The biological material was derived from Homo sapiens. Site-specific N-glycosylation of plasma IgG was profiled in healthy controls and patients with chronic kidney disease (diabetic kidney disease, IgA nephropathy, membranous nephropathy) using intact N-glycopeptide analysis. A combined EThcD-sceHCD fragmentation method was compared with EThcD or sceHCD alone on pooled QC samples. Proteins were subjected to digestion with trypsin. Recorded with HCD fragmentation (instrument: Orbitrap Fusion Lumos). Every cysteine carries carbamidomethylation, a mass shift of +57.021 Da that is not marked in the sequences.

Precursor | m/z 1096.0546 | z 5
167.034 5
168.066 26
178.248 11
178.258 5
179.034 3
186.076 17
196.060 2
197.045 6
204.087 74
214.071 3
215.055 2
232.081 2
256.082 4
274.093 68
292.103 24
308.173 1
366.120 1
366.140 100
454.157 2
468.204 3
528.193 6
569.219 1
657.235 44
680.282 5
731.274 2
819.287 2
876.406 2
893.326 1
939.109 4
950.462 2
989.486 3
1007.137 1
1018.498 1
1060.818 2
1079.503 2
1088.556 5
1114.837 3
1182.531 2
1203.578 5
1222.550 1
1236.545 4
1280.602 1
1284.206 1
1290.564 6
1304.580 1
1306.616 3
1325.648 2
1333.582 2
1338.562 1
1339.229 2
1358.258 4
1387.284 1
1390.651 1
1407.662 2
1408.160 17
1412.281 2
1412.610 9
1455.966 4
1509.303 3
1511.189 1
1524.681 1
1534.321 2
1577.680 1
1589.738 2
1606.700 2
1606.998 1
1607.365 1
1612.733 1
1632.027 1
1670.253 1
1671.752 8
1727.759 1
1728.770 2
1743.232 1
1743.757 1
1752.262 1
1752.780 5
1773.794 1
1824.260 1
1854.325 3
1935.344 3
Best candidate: not identified
Observed mass: 5475.237 Da